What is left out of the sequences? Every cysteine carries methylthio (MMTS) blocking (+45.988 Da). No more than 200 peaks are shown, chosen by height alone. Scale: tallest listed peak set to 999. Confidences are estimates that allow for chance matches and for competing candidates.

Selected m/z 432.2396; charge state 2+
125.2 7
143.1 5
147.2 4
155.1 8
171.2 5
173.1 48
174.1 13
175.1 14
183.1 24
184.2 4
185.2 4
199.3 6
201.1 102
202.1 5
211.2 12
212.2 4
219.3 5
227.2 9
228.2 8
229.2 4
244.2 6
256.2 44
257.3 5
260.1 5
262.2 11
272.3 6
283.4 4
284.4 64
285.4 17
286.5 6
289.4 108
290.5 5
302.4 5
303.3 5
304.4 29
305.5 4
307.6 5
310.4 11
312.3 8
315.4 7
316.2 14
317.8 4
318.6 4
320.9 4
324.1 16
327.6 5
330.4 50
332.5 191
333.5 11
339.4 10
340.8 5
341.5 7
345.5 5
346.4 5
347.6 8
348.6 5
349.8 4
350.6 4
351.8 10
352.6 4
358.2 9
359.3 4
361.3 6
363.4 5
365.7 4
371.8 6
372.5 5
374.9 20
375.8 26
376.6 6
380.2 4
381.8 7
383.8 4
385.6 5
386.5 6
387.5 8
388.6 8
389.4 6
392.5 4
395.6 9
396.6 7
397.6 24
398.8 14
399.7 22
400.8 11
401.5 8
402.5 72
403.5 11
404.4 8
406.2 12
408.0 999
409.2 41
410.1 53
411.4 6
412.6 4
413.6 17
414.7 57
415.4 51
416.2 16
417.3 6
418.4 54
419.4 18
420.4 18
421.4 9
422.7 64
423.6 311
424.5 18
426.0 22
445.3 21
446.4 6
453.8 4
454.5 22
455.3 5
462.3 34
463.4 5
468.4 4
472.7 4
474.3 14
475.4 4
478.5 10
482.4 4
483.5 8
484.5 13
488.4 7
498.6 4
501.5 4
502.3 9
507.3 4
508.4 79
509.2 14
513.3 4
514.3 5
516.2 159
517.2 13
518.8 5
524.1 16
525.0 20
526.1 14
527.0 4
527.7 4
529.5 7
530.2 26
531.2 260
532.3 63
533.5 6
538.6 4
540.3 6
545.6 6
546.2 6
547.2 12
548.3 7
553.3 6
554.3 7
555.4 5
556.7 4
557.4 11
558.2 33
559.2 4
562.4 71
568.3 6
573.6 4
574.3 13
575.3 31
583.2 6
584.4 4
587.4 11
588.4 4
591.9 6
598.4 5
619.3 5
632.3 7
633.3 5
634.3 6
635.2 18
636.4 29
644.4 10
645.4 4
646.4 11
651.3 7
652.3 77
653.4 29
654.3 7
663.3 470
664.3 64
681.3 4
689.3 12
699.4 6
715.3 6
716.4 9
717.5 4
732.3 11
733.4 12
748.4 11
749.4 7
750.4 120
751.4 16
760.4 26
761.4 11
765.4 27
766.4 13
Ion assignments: [(173.1, "a2"), (183.1, "b2-H2O"), (201.1, "b2"), (332.5, "y5^2+"), (375.8, "y6^2+"), (423.6, "prec-H2O^2+"), (462.3, "b4"), (463.4, "b4 M+1"), (516.2, "y4"), (517.2, "y4 M+1"), (558.2, "b5-NH3"), (559.2, "b5-NH3 M+1"), (575.3, "b5"), (663.3, "y5"), (664.3, "y5 M+1"), (750.4, "y6"), (751.4, "y6 M+1")]
Possible identities:
1. LSFNINR (0.99)
Elemental formula: C38H62N12O11
Precursor error: -1.7 ppm
Bond coverage: 5 of 6
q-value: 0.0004
Species: Bemisia tabaci
Residues the ladder does not order: N6-R7

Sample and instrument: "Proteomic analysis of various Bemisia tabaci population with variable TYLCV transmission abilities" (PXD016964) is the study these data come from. The sample analysed here came from Bemisia tabaci. Conditions of this sample: material: whole adult insects; medium: cotton seedlings. The protein sample was treated with trypsin for digestion. The instrument was LTQ Orbitrap Velos. MS2 resolution: low (0.5 m/z tolerance).